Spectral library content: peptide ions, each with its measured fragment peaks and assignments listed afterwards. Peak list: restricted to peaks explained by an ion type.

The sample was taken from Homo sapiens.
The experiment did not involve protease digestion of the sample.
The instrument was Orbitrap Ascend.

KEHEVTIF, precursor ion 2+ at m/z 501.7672
[120.081, 53] immonium F;[166.086, 47] y_1;
[279.170, 13] y_2;[353.680, 14] b_6-H2O^2+;
[395.205, 6] b_3;[623.313, 18] b_5;
[706.352, 47] b_6-H2O;[724.362, 100] b_6;
[809.455, 6] a_7;[819.438, 40] b_7-H2O;
[837.449, 76] b_7
ID confidence: 98%

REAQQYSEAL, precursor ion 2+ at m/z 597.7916
[132.102, 11] y_1;[136.076, 24] immonium Y;
[199.072, 8] int. SE-H2O;[203.139, 20] y_2;
[217.082, 6] int. SE;[288.119, 6] int. SEA;
[307.157, 3] b_5^2+;[314.173, 4] y_3-H2O;
[388.689, 4] b_6^2+;[423.199, 12] b_7-H2O^2+;
[485.247, 10] b_4;[523.239, 5] b_9-H2O^2+;
[532.245, 5] b_9^2+;[613.306, 50] b_5;
[748.369, 7] a_6;[776.368, 40] b_6;
[845.390, 12] b_7-H2O;[863.400, 18] b_7;
[964.451, 18] a_8;[974.432, 20] b_8-H2O;
[992.445, 100] b_8;[1063.477, 37] b_9
ID confidence: 99%